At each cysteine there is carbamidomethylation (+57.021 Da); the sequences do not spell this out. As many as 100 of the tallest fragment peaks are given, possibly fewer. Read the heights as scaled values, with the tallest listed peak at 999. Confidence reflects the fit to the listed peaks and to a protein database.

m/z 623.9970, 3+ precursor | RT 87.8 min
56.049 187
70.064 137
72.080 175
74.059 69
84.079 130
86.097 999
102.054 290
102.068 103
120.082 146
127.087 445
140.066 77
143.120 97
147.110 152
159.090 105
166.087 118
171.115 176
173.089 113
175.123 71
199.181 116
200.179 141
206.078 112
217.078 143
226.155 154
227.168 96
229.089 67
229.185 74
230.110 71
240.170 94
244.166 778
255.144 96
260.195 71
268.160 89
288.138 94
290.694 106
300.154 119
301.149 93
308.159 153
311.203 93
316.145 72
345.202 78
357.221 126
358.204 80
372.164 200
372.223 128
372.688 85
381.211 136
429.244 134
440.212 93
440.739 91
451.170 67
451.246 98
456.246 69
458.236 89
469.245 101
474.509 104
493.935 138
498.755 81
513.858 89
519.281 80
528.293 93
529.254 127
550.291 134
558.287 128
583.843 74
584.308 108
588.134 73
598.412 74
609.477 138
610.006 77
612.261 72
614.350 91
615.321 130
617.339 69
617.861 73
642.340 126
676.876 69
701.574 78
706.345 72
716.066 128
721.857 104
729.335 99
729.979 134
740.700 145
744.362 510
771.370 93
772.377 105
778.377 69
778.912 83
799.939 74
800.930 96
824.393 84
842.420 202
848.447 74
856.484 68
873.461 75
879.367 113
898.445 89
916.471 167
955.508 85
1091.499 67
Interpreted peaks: 147.110 (y1 +K); 74.059 (y1++); 244.166 (y2 +P); 372.223 (y3 +Q); 429.244 (y4 +G); 615.321 (y5 +W); 308.159 (y5++); 744.362 (y6 +E); 372.688 (y6++); 458.236 (y7++ +K(carb)); 550.291 (y9++ +AL); 171.115 (b2 +LG); 300.154 (b3 +E); 529.254 (b6 +SAA); 642.340 (b7 +I); 771.370 (b8 +E); 842.420 (b9 +A); 955.508 (b10 +L); 226.155 (y2-H2O); 898.445 (y7-NH3); 440.212 (b5-H2O); 143.120 (a2); 614.350 (a7); 230.110 (int(SAA)); 372.164 (int(WGQ)); 70.064 (Imm-P); 86.097 (Imm-L/I); 102.054 (Imm-E); 159.090 (Imm-W)
Likeliest peptide: LGESAAIEALK(carb)EWGQPK
Certainty: 0.45
Competing matches: LGESAAIEAIK(carb)EWGQPK (0.45)
I/L variants: identical fragment masses.
Observed mass: 1868.969 Da

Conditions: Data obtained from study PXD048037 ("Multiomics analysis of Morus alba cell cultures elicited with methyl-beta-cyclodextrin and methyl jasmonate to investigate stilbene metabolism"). The sample was obtained from Morus alba. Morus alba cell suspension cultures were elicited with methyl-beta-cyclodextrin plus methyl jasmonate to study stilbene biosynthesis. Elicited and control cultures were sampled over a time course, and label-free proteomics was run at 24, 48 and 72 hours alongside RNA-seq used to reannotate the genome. Experimental condition: material: suspension culture cells; extract: total protein, phenol extraction, tryptic digest. Peptides were produced with trypsin as the protease. How were the spectra acquired? On 6550 iFunnel Q-TOF LC/MS, using CID.